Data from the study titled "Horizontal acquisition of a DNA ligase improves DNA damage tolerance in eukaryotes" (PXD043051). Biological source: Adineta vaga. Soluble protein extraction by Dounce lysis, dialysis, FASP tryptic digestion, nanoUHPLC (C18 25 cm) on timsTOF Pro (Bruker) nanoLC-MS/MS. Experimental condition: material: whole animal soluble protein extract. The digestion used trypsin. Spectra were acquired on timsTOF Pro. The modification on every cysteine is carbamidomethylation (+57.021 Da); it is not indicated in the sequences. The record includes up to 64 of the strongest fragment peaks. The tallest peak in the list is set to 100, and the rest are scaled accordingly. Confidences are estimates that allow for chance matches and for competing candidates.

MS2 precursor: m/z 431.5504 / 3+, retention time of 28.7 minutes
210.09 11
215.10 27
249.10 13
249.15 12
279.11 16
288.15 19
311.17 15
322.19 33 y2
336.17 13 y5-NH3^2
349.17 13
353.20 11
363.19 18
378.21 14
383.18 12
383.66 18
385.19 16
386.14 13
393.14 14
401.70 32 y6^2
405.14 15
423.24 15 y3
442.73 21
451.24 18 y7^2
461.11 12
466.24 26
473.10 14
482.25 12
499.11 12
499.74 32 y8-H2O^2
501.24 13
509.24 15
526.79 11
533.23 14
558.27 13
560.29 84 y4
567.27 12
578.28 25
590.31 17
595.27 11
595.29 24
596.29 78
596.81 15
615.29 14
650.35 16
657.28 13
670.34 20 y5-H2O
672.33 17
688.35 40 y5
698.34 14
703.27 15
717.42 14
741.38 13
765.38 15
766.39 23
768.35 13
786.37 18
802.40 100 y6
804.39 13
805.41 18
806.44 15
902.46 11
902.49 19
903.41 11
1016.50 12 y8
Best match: LYDVNQHTFR
Estimated probability: 99%
Formula: C58H85N17O17
Precursor mass error: -1.2 ppm
Bond coverage: 7 of 9
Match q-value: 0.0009
Precursor neutral mass: 1291.629 Da